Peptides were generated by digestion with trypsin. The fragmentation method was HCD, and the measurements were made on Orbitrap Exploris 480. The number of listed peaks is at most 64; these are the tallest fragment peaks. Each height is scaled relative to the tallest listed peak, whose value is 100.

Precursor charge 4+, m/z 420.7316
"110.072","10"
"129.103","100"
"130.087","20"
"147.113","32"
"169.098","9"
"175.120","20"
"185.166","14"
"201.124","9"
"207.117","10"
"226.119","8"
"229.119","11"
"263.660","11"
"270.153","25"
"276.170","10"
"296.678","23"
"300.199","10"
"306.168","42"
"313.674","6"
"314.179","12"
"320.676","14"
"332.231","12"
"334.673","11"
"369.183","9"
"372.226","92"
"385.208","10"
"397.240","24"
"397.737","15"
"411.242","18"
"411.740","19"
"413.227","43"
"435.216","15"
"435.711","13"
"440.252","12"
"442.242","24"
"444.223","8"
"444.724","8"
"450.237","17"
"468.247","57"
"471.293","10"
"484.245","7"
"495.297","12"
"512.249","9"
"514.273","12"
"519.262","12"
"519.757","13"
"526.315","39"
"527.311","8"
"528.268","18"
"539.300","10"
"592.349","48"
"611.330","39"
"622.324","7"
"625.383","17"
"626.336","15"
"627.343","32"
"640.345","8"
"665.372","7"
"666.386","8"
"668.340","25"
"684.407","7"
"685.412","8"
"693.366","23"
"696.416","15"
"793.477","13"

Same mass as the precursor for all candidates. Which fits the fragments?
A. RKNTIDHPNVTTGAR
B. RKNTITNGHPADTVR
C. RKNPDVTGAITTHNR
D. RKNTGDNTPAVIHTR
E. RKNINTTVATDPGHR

D. Matching b and y ions: 1 for A, 1 for B, 3 for C, 12 for D and 1 for E.

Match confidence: high, 99%
Assignments:
175.120,y1
276.170,y2
413.227,y3
207.117,y3++
526.315,y4
263.660,y4++
625.383,y5
696.416,y6
793.477,y7
397.240,y7++
444.223,b8++
528.268,b10++
435.216,b8-H2O++
435.711,b8-NH3++
519.262,b10-H2O++
519.757,b10-NH3++
110.072,imm. H
444.724,b8++ 13C